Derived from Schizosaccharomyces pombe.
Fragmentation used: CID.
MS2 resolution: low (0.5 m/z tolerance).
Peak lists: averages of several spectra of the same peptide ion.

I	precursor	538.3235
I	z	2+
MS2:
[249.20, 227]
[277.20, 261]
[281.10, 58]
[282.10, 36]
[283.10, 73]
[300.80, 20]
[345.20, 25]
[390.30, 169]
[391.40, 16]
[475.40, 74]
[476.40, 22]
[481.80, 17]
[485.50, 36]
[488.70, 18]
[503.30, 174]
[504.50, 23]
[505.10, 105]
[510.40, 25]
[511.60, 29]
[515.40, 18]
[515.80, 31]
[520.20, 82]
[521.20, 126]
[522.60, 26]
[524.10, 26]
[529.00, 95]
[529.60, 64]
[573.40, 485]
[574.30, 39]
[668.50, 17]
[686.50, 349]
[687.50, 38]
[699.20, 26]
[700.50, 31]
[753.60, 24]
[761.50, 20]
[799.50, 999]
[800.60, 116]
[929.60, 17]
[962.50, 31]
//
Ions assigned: {"573.40": "y5", "686.50": "y6 +L", "799.50": "y7 +L", "962.50": "y8 +Y", "277.20": "b2 +LY", "390.30": "b3 +L", "503.30": "b4 +L", "687.50": "b6 +PS", "929.60": "b8 +IE", "668.50": "y6-H2O", "485.50": "b4-H2O", "249.20": "a2", "475.40": "a4", "529.60": "prec-H2O^2", "391.40": "b3+i", "574.30": "y5+i"}
Candidate: LYLLPSIEK
ID confidence: very strong, 99%
Mods: none; Chemical formula: C52H86N10O14; Bonds covered: 6 of 8; Species: Schizosaccharomyces pombe